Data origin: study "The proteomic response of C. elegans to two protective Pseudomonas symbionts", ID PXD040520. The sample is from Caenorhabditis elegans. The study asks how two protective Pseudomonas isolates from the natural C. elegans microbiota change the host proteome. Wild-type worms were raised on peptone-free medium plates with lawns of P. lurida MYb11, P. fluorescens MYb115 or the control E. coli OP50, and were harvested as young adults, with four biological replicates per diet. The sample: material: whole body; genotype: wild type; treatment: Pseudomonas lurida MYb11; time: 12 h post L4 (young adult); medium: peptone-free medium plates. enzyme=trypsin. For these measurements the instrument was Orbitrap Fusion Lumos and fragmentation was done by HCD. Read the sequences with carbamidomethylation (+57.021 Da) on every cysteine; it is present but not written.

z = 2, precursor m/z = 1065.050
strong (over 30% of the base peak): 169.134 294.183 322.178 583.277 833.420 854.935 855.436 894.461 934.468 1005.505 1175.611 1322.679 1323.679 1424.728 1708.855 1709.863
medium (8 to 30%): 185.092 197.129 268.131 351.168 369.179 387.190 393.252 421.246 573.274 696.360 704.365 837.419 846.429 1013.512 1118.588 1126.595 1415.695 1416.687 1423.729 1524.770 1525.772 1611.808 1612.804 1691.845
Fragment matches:
y16+ isotope 1709.863
b3+ 322.178
y9+ 1005.505
y11+ 1175.611
y16+ 1708.855
y16++ 854.935
y2+ 294.183
y5+ 583.277
y12+ isotope 1323.679
y8+ 934.468
y12+ 1322.679
y13+ isotope 1424.728
y7+ 833.420
a4+ 393.252
y13+ 1423.729
b4+ 421.246
y6+ 696.360
y14+ isotope 1525.772
internal PS 185.092
y15+ isotope 1612.804
y10+ 1118.588
y14+ 1524.770
internal PSTT 387.190
y15+ 1611.808
y16-NH3++ 846.429
a2+ 197.129
y16-NH3+ 1691.845
Hits:
* (-17.03)-QLPVPSTTFGIATHISSDFK (very high)
PTMs: cyclisation to pyroglutamate on the N-terminus
Formula: C98H149N23O30
Theoretical neutral mass: 2128.0841 Da
Intensity explained: 70%
Bonds covered: 14 of 19
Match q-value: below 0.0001
Precursor neutral mass: 2128.085 Da